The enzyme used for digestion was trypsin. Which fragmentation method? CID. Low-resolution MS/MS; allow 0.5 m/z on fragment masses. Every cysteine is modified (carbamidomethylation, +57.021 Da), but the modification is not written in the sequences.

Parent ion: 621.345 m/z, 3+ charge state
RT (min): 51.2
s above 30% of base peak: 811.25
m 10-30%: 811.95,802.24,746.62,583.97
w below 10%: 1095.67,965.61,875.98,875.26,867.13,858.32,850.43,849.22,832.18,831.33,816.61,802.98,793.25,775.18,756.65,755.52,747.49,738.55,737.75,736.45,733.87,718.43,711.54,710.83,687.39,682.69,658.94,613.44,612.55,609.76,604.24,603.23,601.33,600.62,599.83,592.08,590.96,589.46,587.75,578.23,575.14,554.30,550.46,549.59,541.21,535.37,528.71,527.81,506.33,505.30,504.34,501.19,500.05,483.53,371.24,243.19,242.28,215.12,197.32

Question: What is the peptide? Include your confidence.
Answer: LKEAGIREPLYCTALK (0.99)

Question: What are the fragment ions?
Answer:
243.19 → y(2)-17
541.21 → y(14)^3
583.97 → y(15)^3
612.55 → b(6)
613.44 → b(6) iso1
710.83 → y(12)^2
746.62 → y(13)^2
802.24 → b(14)^2 or y(14)-18^2
811.25 → y(14)^2
858.32 → b(15)^2
875.26 → y(15)^2
965.61 → y(8)

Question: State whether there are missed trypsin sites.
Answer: Yes: after K2 and R7 (2 in all).

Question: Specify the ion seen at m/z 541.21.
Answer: The ion at m/z 541.21 is y(14)^3, corresponding to the last 14 residues (EAGIREPLYCTALK), charge 3+.